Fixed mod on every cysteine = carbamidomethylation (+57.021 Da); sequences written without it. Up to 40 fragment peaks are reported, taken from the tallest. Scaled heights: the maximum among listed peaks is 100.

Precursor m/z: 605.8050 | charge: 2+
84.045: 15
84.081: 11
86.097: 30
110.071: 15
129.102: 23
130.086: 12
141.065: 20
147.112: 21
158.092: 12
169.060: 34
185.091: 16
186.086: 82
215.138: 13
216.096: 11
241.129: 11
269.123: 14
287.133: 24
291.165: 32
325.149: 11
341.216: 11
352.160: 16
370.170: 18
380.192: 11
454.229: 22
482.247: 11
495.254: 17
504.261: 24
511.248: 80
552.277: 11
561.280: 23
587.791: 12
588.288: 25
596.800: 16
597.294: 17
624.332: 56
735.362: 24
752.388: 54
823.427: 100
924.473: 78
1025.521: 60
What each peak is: 823.43: y(8) | 186.09: b(2) | 511.25: y(5) | 924.47: y(9) | 1025.52: y(10) | 624.33: y(6) | 752.39: y(7) | 169.06: b(2)-NH3 | 291.17: y(3) | 86.10: imm(L/I) | 735.36: y(7)-NH3 | 504.26: y(10)-H2O 2+ | 287.13: b(3) | 561.28: y(11)-H2O 2+ | 129.10: y(1)-H2O | 454.23: y(4) | 147.11: y(1) | 370.17: b(4)-H2O | 597.29: precursor-NH3 2+ | 596.80: precursor-H2O 2+ | 84.05: imm(Q-NH3) | 269.12: b(3)-H2O | 158.09: a(2) | 130.09: y(1)-NH3 | 216.10: int NT | 84.08: imm(K-NH3)
Likeliest peptide: ANTTAQIGYGSK (99%)
Chemical formula: C51H83N15O19
Bonds covered: 9 of 11
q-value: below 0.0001
Precursor neutral mass: 1209.595 Da
Order taken from the database: A1-N2, G10-S11

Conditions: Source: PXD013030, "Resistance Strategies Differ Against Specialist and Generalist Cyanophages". Experimental condition: organism: Synechococcus; treatment: cyanophage infection. The protein sample was treated with trypsin for digestion. Run on Q Exactive, fragmented with HCD.